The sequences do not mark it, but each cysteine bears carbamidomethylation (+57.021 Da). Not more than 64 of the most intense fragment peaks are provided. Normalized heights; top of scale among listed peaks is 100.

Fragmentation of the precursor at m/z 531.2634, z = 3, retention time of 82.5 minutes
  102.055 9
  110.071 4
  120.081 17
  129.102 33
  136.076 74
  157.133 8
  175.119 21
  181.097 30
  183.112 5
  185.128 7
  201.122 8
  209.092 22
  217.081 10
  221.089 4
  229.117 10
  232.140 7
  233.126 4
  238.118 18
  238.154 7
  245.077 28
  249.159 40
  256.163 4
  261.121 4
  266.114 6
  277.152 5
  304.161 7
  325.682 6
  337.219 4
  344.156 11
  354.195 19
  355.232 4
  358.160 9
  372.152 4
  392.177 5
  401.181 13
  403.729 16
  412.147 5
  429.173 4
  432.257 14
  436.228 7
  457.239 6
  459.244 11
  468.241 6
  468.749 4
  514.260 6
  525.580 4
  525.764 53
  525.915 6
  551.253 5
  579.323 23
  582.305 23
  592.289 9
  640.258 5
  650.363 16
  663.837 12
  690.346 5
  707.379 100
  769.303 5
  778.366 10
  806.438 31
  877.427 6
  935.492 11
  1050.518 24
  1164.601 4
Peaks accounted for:
y1: 175.119
y2: 304.161
y3: 432.257
y4: 579.323
y5: 650.363
y5^2+: 325.682
y6: 707.379
y6^2+: 354.195
y7^2+: 403.729
y8: 935.492
y9: 1050.518
y9^2+: 525.764
y10^2+: 582.305
y11^2+: 663.837
b3: 266.114
b4: 429.173
y8-H2O^2+: 459.244
b4-NH3: 412.147
b6-NH3: 640.258
b7-NH3: 769.303
a3: 238.118
a4: 401.181
int(Q(-nh3)P-CO): 181.097
int(ID-CO): 201.122
int(Q(-nh3)P): 209.092
int(DE-CO): 217.081
int(ID): 229.117
int(PY-CO): 233.126
int(DE): 245.077
int(YI-CO): 249.159
int(PY): 261.121
int(YI): 277.152
int(IDE): 358.160
int(Q(-nh3)PY): 372.152
immonium E: 102.055
immonium F: 120.081
immonium Y: 136.076
Proposed peptides: {"GQ(-nh3)PYIDEVGAFKER": "70%"}

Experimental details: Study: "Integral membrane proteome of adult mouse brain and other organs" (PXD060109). Taxon: Mus musculus. Sample conditions: genotype: wild type; material: skeletal muscle; extract: integral membrane fraction (carbonate-extracted); time: adult. Digestion protease: trypsin.